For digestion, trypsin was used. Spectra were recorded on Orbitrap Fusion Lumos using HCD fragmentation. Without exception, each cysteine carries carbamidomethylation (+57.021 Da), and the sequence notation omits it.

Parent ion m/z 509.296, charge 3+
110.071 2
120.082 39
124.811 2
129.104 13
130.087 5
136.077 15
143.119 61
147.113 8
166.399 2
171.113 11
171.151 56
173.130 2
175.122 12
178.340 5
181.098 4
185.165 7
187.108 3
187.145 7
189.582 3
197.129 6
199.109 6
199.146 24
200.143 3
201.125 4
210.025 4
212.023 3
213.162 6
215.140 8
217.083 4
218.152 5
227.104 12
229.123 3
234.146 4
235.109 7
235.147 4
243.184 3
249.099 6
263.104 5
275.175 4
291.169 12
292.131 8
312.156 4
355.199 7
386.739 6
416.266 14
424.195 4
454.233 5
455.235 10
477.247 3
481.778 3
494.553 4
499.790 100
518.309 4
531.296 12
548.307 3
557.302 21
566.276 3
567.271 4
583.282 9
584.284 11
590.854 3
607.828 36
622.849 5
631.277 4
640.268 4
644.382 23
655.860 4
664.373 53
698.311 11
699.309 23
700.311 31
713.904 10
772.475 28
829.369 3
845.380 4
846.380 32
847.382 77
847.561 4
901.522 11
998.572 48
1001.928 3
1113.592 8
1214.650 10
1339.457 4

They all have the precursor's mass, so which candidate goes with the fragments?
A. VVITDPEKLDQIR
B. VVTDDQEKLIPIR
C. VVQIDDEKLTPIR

A - VVITDPEKLDQIR.

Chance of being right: 0.99
Assignments: [(171.151, "a2"), (175.122, "y1"), (185.165, "VI-CO internal"), (187.145, "IT-CO internal"), (197.129, "IT-H2O internal"), (199.109, "PE-CO internal"), (199.146, "b2"), (201.125, "LD-CO internal"), (213.162, "VI internal"), (215.140, "IT internal"), (217.083, "TD internal"), (227.104, "PE internal"), (229.123, "LD internal"), (355.199, "PEK internal"), (386.739, "y6++"), (416.266, "y3"), (499.790, "y8++"), (531.296, "y4"), (548.307, "y9-H2O++"), (557.302, "y9++"), (607.828, "y10++"), (644.382, "y5"), (655.860, "y11-NH3++"), (664.373, "y11++"), (713.904, "y12++"), (772.475, "y6"), (901.522, "y7"), (998.572, "y8"), (1113.592, "y9"), (1214.650, "y10")]